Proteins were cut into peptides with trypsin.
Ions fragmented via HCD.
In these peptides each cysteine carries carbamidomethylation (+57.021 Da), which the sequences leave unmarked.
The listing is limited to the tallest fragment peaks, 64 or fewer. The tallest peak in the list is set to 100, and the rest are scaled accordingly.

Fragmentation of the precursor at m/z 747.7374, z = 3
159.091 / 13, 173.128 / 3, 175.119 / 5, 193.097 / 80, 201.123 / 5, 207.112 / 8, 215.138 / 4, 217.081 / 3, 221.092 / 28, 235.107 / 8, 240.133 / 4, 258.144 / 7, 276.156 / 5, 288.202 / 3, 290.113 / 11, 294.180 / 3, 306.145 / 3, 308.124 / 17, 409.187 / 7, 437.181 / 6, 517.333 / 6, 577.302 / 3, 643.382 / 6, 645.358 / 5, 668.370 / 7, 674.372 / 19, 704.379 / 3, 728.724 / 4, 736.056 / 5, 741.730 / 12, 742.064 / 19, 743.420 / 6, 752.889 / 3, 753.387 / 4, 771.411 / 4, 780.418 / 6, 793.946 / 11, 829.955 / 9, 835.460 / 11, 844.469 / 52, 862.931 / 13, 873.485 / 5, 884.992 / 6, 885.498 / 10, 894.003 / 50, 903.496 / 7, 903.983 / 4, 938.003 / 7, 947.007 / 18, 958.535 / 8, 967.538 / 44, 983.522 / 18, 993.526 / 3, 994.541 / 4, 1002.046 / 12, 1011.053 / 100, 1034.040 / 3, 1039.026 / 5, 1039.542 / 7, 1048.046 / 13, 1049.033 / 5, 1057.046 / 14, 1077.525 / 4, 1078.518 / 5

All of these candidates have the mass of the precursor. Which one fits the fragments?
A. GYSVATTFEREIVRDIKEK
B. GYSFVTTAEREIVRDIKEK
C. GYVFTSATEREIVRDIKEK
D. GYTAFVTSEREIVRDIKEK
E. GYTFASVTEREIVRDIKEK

Pick B, GYSFVTTAEREIVRDIKEK. The matched b and y ions number 10 for A, 14 for B, 9 for C, 8 for D and 8 for E.

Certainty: 0.99
Interpreted peaks:
276.156 y2
517.333 y4
643.382 y10^2
743.420 y12^2
793.946 y13^2
844.469 y14^2
894.003 y15^2
967.538 y16^2
645.358 y16^3
1011.053 y17^2
674.372 y17^3
728.724 y18^3
221.092 b2
308.124 b3
862.931 b15^2
983.522 b17^2
1048.046 b18^2
258.144 y2-H2O
835.460 y14-H2O^2
884.992 y15-H2O^2
885.498 y15-NH3^2
958.535 y16-H2O^2
1002.046 y17-H2O^2
290.113 b3-H2O
437.181 b4-H2O
193.097 a2
741.730 precursor-H2O^3
742.064 precursor-NH3^3
173.128 int VT-CO
201.123 int VT
207.112 int SF-CO
235.107 int SF